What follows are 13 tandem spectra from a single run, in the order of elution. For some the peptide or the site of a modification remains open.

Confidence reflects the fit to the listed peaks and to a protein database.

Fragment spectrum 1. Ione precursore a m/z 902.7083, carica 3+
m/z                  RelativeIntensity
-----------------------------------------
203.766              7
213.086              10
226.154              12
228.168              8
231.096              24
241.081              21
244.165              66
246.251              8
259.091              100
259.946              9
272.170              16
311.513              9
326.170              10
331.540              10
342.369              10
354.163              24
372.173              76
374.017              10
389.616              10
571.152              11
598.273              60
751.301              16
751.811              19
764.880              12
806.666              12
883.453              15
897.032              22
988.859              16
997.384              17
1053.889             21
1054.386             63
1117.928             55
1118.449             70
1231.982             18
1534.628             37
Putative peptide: EELVKMDDEDDRNNSSDDGC(+57.02)HPK picked at isotope +1 - 90%
Molecular formula: C105H165N33O47S2; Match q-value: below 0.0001; Protein's organism: Mytilus edulis; Neutral mass: 2705.103 Da (M+1 peak)
Ions assigned: 226.154 is y2-18; 228.168 is int(VK); 231.096 is a2; 241.081 is b2-18; 244.165 is y2; 259.091 is b2; 354.163 is b3-18; 372.173 is b3; 598.273 is y5; 751.301 is y13(2+); 1053.889 is y18(2+); 1054.386 is y18(2+) M+1; 1117.928 is y19(2+)

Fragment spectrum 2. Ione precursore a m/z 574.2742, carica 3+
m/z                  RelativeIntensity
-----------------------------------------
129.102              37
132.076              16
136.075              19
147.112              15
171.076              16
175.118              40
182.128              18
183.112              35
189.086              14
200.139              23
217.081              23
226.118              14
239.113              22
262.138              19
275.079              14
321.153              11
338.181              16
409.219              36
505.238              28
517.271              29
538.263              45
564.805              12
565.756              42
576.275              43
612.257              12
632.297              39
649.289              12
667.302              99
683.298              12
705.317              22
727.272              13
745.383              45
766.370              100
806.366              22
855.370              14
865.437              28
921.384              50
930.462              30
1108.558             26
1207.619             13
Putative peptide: NC(+57.02)THVDKVVEEAYR picked at isotope +1 - 99%
Molecular formula: C72H114N22O25S; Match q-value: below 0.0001; Neutral mass: 1719.801 Da (M+1 peak)
Ions assigned: 136.075 is immonium Y; 175.118 is y1; 239.113 is int(TH); 275.079 is b2; 321.153 is y2-17; 338.181 is y2; 409.219 is y3; 538.263 is y4; 612.257 is b5; 649.289 is y5-18; 667.302 is y5; 683.298 is b12-17(2+); 727.272 is b6; 766.370 is y6; 855.370 is b7; 865.437 is y7; 1108.558 is y9; 1207.619 is y10

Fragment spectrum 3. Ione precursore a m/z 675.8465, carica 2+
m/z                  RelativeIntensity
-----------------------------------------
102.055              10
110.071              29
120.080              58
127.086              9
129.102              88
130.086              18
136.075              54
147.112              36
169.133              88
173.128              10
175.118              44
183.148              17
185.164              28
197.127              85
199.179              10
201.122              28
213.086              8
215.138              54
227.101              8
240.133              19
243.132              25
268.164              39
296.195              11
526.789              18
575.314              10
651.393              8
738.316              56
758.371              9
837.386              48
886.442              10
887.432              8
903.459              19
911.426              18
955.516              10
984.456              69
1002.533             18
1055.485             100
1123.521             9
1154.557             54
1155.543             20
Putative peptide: VPVAFVTNSC(+71.04)SR - 70%
Neutral mass: 1349.678 Da
Ions assigned: 120.080 is immonium F; 169.133 is a2; 173.128 is int(VT-28); 175.118 is y1; 197.127 is b2; 201.122 is int(VT); 268.164 is int(PVA); 296.195 is b3; 738.316 is y6; 837.386 is y7; 984.456 is y8; 1055.485 is y9; 1154.557 is y10

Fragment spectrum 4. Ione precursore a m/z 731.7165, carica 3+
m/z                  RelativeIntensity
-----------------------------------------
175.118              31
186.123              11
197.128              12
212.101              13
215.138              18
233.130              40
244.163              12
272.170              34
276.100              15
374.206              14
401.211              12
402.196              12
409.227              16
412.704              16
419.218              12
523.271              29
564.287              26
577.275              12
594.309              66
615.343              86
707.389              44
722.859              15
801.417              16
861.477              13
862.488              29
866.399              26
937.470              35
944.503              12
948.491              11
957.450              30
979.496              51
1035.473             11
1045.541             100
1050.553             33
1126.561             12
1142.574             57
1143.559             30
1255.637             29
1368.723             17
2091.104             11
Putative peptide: M(+15.99)LINQHALLYGSQLANHPR picked at isotope +1 - 99%
Molecular formula: C96H154N30O27S; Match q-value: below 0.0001; Neutral mass: 2192.128 Da (M+1 peak)
Ions assigned: 175.118 is y1; 197.128 is b2-64; 233.130 is a2; 272.170 is y2; 374.206 is b3; 409.227 is y3; 412.704 is b7(2+); 523.271 is y4; 577.275 is y5-17; 594.309 is y5; 707.389 is y6; 937.470 is b8; 979.496 is y9; 1050.553 is b9; 1142.574 is y10; 1255.637 is y11; 1368.723 is y12

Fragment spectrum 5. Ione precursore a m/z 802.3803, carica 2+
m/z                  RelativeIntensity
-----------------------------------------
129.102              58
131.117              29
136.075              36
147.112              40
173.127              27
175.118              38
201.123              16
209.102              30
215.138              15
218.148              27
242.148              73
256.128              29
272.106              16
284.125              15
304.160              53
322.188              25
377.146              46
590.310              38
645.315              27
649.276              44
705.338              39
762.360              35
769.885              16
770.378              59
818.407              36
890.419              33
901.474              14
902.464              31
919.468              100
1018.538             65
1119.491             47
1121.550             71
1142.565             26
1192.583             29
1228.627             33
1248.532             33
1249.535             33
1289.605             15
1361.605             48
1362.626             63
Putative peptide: LQLENDQITEDER picked at isotope +1 - 99%
Molecular formula: C65H107N19O28; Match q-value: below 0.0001; Protein's organism: Mytilus edulis; Neutral mass: 1602.746 Da (M+1 peak)
Ions assigned: 175.118 is y1; 242.148 is b2; 304.160 is y2; 649.276 is y5; 762.360 is y6; 890.419 is y7; 1119.491 is y9; 1248.532 is y10; 1249.535 is y10 M+1; 1361.605 is y11

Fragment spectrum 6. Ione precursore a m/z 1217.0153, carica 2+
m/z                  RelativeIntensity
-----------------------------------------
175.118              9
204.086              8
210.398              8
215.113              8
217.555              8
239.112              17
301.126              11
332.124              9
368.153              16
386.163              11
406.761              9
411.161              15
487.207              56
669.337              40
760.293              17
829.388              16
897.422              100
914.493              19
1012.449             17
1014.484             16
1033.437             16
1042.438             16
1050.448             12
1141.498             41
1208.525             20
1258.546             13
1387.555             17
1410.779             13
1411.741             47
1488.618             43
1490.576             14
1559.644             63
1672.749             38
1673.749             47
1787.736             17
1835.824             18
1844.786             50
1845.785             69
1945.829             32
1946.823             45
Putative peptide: WYHTGDIATMDEDGYC(+57.02)SVVGR picked at isotope +1 - 99%
Molecular formula: C104H150N28O36S2; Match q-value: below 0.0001; Neutral mass: 2432.016 Da (M+1 peak)
Ions assigned: 175.118 is y1; 215.113 is y2-17; 239.112 is int(HT); 301.126 is int(YH); 411.161 is int(HTGD); 487.207 is b3; 760.293 is b6; 897.422 is y8; 1012.449 is y9; 1033.437 is y19-17(2+); 1141.498 is y10; 1387.555 is y12; 1488.618 is y13; 1559.644 is y14; 1672.749 is y15; 1673.749 is y15 M+1; 1787.736 is y16; 1844.786 is y17; 1845.785 is y17 M+1; 1945.829 is y18; 1946.823 is y18 M+1

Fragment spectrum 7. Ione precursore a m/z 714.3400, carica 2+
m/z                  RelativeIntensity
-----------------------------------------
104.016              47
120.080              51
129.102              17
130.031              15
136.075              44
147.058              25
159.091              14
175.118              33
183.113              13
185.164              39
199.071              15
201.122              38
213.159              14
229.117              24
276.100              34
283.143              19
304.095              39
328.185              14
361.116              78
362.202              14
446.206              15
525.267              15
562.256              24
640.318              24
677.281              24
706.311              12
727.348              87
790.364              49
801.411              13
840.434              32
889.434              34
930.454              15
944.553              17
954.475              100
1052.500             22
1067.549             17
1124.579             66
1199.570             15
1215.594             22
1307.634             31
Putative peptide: C(+71.04)EGINISGNFFR - 70%
Neutral mass: 1426.665 Da
Ions assigned: 120.080 is immonium F; 147.058 is a1; 175.118 is y1; 183.113 is int(IS-18); 201.122 is int(IS); 276.100 is a2; 304.095 is b2; 361.116 is b3; 640.318 is y5; 727.348 is y6; 840.434 is y7; 954.475 is y8; 1124.579 is y10

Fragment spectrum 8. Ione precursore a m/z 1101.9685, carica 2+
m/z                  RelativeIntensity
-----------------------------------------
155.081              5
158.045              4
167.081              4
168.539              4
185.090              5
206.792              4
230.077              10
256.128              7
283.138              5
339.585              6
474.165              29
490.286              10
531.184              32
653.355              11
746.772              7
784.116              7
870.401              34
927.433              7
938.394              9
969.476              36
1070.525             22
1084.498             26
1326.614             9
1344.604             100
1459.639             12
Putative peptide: VPEGC(+57.02)WEPYC(+57.02)DYIATWR picked at isotope +1 - 60%
Neutral mass: 2201.922 Da (M+1 peak)
Ions assigned: 1084.498 is y8; 1326.614 is y10-18; 1344.604 is y10

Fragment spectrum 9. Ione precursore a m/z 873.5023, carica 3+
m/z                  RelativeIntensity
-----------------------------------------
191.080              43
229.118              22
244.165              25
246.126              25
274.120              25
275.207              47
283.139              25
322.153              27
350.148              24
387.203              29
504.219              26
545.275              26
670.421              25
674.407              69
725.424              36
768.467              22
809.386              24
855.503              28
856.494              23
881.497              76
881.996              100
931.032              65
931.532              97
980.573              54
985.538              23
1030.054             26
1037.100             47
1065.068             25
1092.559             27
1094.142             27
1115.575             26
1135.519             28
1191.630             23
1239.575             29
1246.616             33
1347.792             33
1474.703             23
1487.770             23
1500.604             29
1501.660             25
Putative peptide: GLTC(+57.02)LLVVGIEDPVRPEVPNAIKK picked at isotope +1 - 90%
Molecular formula: C117H201N31O34S; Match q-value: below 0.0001; Protein's organism: Mytilus edulis; Neutral mass: 2617.485 Da (M+1 peak)
Ions assigned: 244.165 is a3; 275.207 is y2; 283.139 is int(PNA); 387.203 is int(C(+57.02)LL); 545.275 is b5; 670.421 is y6; 674.407 is y12(2+); 856.494 is b8; 881.497 is y16(2+); 881.996 is y16(2+) M+1; 931.032 is y17(2+); 931.532 is y17(2+) M+1; 980.573 is y18(2+); 1037.100 is y19(2+); 1347.792 is y12

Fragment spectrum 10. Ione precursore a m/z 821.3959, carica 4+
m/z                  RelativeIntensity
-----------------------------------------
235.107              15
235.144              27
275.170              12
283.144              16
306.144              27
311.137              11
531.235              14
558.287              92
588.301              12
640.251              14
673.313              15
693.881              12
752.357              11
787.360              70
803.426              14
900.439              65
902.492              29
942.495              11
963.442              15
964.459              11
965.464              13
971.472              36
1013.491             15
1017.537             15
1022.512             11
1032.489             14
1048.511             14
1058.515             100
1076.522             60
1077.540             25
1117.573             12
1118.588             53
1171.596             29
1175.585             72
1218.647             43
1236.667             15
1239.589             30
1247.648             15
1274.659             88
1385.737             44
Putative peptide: KSELFQDDLYPDTAGDTPAVTADEWLAGKK picked at isotope +1 - 60%
Neutral mass: 3281.554 Da (M+1 peak)
Ions assigned: 588.301 is b5-17; 963.442 is b8; 1013.491 is y20-17(2+); 1017.537 is y9; 1058.515 is b9-18; 1076.522 is b9; 1118.588 is y10; 1239.589 is b10; 1385.737 is y13

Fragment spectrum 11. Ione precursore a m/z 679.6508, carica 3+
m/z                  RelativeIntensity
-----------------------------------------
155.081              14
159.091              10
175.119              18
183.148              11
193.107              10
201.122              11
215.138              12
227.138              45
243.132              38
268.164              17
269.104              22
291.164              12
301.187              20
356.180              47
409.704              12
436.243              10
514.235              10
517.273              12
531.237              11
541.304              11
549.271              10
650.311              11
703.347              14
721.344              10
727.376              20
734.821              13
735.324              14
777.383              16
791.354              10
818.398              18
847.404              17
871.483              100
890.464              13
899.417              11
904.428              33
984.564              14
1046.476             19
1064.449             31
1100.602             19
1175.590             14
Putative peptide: GQTC(+57.02)IADIIC(+57.02)GGSWLNDR picked at isotope +1 - 90%
Molecular formula: C84H134N26O29S2; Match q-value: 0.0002; Protein's organism: Mytilus edulis; Neutral mass: 2035.931 Da (M+1 peak)
Ions assigned: 159.091 is immonium W; 175.119 is y1; 517.273 is y4; 703.347 is y5; 847.404 is y7; 904.428 is y8; 1064.449 is y9

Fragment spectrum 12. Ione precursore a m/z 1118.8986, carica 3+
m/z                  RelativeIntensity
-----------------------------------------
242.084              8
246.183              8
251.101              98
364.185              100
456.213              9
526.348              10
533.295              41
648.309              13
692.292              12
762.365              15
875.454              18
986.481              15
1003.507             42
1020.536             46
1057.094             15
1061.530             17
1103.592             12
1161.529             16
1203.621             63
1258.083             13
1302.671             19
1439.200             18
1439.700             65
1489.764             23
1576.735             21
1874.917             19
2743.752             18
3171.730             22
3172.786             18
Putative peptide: SYIIPGITPGHDGLDQNSWVTVQLNDGSEIK picked at isotope +1 - 80%; or SYIIPGITPGHDGLDQN(+0.98)SWVTVQLNDGSEIK - 5%
Either deamidation, or the instrument picked a heavier isotope.
Protein's organism: Mytilus edulis; Neutral mass: 3353.674 Da (M+1 peak)
Ions assigned for the leading candidate: 251.101 is b2; 364.185 is b3; 533.295 is y5; 648.309 is y6; 762.365 is y7; 875.454 is y8; 986.481 is y9-17; 1003.507 is y9; 1203.621 is y11; 1302.671 is y12; 1439.200 is y27(2+); 1439.700 is b27(2+)

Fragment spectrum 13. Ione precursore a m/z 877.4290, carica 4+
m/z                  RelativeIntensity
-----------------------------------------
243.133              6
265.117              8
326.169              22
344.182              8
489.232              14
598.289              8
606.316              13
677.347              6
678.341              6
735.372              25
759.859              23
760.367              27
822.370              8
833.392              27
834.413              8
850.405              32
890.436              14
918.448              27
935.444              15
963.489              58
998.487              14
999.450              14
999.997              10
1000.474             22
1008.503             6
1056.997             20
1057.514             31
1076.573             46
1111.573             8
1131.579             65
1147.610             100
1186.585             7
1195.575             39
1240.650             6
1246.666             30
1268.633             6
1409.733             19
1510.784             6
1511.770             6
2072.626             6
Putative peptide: LVIYDHDRYLDDFIGYNVVPVLSM(+15.99)QEGYR picked at isotope +1 - 80%; or LVIYDHDRYLDDFIGYN(+0.98)VVPVLSM(+15.99)QEGYR - 5%
Either deamidation, or the instrument picked a heavier isotope.
Neutral mass: 3505.687 Da (M+1 peak)
Ions assigned for the leading candidate: 598.289 is y10(2+); 759.859 is b12(2+); 760.367 is b12(2+) M+1; 822.370 is y7-64; 833.392 is b13(2+); 918.448 is b15(2+); 999.450 is y8; 1056.997 is b17(2+); 1131.579 is y10-64; 1195.575 is y10

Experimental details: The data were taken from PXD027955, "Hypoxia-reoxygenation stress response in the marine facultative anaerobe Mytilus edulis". The sample was obtained from Mytilus edulis. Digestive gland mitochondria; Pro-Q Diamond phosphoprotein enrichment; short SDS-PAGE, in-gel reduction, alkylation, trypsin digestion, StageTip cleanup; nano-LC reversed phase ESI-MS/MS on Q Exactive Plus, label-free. The sample: material: digestive gland mitochondria; extract: phosphoprotein enrichment; treatment: hypoxia-reoxygenation (10 min anoxia, 15 min reoxygenation). Digested with trypsin.